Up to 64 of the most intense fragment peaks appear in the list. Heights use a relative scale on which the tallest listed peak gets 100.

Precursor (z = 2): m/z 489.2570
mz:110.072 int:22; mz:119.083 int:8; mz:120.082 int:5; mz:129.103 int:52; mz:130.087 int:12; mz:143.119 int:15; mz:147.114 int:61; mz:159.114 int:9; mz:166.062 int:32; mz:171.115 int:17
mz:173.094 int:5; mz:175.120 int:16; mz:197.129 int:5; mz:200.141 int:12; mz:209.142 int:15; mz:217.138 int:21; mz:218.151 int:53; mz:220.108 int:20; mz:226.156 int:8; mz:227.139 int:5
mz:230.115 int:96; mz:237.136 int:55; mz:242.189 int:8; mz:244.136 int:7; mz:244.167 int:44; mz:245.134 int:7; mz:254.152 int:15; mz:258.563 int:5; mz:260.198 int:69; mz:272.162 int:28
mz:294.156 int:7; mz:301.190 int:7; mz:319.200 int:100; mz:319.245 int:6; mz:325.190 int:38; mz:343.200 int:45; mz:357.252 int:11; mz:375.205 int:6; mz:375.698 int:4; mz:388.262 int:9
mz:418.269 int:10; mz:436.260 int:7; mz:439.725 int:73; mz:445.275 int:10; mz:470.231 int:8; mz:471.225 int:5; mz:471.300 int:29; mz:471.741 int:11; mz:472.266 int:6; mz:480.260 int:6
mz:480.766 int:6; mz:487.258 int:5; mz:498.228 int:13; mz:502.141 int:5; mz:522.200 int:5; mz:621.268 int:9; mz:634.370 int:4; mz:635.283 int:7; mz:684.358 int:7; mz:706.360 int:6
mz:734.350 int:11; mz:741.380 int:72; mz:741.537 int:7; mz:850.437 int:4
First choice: VHGPDDLPK [99%]
Modifications: none
Calculated monoisotopic mass: 976.4978 Da
Intensity explained: 37%
Bonds covered: 6 of 8
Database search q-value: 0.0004
From protein: ABC transporter substrate-binding protein (C3Y92_12870, A0A4P6HPP9)
Position in protein: 247-255
Measured neutral mass: 976.499 Da
Order not shown by the fragments: P4-D6
Assigned peaks:
y8^2	439.725
y7	741.380
y1	147.114
b2	237.136
y1-H2O	129.103
y2	244.167
Imm-H	110.072
a2	209.142
y1-NH3	130.087
y3	357.252
b7	734.350
b6	621.268
y2-H2O	226.156
b3	294.156
y6	684.358
precursor-H2O^2 M+1	480.766
precursor-H2O^2	480.260
a7	706.360
y2-NH3	227.139

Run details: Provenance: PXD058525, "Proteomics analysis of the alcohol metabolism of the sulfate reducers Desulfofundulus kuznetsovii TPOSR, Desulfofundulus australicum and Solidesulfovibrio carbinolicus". The sample: material: cells; genotype: wild type; treatment: electron donor: methanol; dose: 20 mM; medium: sulfate basal medium with cobalt and vitamin B12; time: mid-exponential phase. The digest was prepared with trypsin. Mass spectrometer: Orbitrap Exploris 480. Fragmentation method: HCD.